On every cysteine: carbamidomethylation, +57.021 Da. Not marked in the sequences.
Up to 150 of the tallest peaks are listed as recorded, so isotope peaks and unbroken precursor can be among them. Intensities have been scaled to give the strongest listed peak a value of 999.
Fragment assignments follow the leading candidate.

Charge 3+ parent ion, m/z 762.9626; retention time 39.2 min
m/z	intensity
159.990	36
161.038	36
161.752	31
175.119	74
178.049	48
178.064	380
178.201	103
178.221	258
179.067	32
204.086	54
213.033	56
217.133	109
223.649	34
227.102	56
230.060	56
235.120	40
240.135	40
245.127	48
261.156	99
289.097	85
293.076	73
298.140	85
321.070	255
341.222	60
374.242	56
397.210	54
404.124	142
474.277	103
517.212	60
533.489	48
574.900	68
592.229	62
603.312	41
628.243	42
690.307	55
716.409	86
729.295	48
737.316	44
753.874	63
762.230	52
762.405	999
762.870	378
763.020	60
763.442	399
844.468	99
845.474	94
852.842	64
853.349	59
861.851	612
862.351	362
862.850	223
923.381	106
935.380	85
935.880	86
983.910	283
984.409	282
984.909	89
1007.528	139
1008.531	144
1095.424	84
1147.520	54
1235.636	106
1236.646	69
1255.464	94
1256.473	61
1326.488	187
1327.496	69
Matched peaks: 175.119 [y1]; 293.076 [a2]; 298.140 [internal-PEA]; 321.070 [b2]; 397.210 [internal-PEAV]; 592.229 [y4]; 628.243 [y10(2+)]; 729.295 [y5]; 852.842 [y15-H2O(2+)]; 853.349 [y15-H2O(2+) iso1]; 861.851 [y15(2+)]; 862.351 [y15(2+) iso1]; 862.850 [y15(2+) iso2]; 923.381 [y7]; 935.380 [y16(2+)]; 935.880 [y16(2+) iso1]; 983.910 [y17(2+)]; 984.409 [y17(2+) iso1]; 984.909 [y17(2+) iso2]; 1095.424 [y9]; 1255.464 [y10]; 1256.473 [y10 iso1]; 1326.488 [y11]; 1327.496 [y11 iso1]
Likeliest peptide: CCPFPEAVACGDGHHCCPR (confidence 0.99)
Mods: only the fixed ones | Error: +0.6 ppm | Explained intensity: 41% | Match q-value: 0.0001
Probable second peptide in the scan: CQDLYQLEGNKR (2+, m/z 762.37): 289.097 [b2]; 404.124 [b3]; 474.277 [y4]; 517.212 [b4]; 716.409 [y6]; 844.468 [y7]; 1007.528 [y8]; 1235.636 [y10]

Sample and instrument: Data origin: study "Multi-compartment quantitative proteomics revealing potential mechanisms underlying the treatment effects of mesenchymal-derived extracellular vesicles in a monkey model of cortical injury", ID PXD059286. The origin of the sample is Macaca mulatta. Sample details: material: depleted plasma; health: cortical injury of primary motor cortex; time: 14 days after injury (before second infusion). enzyme=trypsin. The peptide ions were fragmented by HCD; the mass spectrometer was Orbitrap Fusion Lumos.